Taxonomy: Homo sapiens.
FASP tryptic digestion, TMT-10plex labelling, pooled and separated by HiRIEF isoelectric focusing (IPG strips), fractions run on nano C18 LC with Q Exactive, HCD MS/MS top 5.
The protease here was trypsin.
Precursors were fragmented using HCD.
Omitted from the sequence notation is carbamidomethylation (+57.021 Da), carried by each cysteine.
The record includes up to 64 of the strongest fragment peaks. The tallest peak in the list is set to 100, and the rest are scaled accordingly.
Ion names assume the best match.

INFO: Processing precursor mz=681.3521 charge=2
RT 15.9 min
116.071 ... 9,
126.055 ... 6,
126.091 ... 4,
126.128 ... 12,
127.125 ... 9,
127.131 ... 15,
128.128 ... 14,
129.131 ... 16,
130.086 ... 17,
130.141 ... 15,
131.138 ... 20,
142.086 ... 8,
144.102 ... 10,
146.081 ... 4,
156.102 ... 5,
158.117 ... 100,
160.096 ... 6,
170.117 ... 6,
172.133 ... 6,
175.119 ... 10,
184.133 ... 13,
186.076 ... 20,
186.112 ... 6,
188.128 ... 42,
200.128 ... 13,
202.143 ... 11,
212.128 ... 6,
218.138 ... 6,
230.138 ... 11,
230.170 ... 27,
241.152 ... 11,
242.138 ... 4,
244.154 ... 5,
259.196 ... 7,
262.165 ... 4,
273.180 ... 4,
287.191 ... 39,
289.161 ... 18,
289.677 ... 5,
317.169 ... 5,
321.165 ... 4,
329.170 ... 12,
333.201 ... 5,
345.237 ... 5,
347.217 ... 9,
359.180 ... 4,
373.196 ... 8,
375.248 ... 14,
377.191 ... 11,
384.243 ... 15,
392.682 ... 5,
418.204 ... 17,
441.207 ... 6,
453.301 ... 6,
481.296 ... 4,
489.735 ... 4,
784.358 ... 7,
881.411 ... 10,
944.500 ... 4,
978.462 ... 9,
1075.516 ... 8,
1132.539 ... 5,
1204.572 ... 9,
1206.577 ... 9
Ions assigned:
| m/z | ion |
|---|---|
| 175.119 | y1 +R |
Best hit: [+43.0058]-NEPPPPRNELR, tentative; else TKEREALETER, speculative
Another sequence also explains some of the peaks.
Neutral mass: 1360.690 Da